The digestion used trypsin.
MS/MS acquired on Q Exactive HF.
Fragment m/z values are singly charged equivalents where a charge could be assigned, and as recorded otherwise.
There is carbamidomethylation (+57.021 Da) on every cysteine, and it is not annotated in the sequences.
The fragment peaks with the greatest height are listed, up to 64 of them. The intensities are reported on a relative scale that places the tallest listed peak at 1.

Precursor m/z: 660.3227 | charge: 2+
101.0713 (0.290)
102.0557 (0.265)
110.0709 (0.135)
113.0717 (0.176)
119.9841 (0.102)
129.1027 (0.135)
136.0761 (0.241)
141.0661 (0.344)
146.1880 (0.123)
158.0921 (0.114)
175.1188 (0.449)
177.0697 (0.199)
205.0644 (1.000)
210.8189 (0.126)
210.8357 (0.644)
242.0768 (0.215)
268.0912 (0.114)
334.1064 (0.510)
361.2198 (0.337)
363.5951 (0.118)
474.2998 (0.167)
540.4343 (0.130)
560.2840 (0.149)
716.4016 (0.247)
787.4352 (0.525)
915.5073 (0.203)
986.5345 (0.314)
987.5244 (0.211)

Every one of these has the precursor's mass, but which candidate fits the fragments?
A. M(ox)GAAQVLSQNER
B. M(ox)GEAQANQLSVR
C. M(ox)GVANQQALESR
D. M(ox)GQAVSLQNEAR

M(ox)GEAQANQLSVR, option B.

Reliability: confident, 99%
Peak labels:
101.0713 → immonium Q
102.0557 → immonium E
141.0661 → b2-CH4SO
158.0921 → y1-NH3
175.1188 → y1
177.0697 → a2
205.0644 → b2
334.1064 → b3
361.2198 → y3
474.2998 → y4
716.4016 → y6
787.4352 → y7
915.5073 → y8
986.5345 → y9